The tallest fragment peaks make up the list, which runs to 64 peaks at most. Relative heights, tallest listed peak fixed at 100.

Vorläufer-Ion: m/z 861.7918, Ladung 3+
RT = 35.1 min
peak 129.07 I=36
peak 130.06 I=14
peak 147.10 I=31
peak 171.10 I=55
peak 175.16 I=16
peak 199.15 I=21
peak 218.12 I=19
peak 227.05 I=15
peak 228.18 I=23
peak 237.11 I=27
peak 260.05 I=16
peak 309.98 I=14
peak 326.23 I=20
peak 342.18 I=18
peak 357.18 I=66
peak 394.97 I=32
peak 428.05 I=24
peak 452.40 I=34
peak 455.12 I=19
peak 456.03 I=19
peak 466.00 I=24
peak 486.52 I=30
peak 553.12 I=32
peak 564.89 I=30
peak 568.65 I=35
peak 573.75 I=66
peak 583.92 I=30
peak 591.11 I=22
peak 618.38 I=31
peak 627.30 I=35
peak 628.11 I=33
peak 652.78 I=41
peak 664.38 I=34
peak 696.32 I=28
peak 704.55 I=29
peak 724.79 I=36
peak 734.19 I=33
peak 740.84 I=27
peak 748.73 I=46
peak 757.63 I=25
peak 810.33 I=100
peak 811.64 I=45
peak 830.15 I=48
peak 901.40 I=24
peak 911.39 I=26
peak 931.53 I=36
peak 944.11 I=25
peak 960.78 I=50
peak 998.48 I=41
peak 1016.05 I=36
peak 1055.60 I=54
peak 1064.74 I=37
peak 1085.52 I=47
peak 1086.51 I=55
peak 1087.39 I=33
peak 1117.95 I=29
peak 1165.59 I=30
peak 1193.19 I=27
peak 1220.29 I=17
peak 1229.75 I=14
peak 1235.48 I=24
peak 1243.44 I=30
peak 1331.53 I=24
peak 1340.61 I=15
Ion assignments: {"147.10": "y1 +K", "260.05": "y2 +L", "810.33": "y7", "911.39": "y8 +T", "998.48": "y9 +S", "1085.52": "y10 +S", "960.78": "y20++", "1064.74": "y22++ +HA", "1193.19": "y25++ +ASV", "199.15": "b2 +VV", "627.30": "b14++", "1340.61": "b15 +S", "129.07": "y1-H2O", "696.32": "y6-NH3", "618.38": "b14-H2O++", "740.84": "b17-H2O++", "171.10": "a2", "357.18": "y3 or b4", "664.38": "b7 or y21+++"}
Assignment: VVASVHASISGSSASSASSTPEVKPLK
Confidence in the match: high
Modified residues: none
Theoretical neutral mass: 2582.3552 Da
Precursor mass error: -0.6 ppm
Backbone bonds with an ion: 11 of 26
Order not shown by the fragments: A3-V5, H6-A7, S8-A14, S16-A17, P21-P25

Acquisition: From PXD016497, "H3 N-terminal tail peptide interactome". Sample from Xenopus laevis. Enzyme: trypsin. MS2 spectra: HCD, acquired on Orbitrap Fusion. Expect fragment mass errors of up to 0.5 m/z.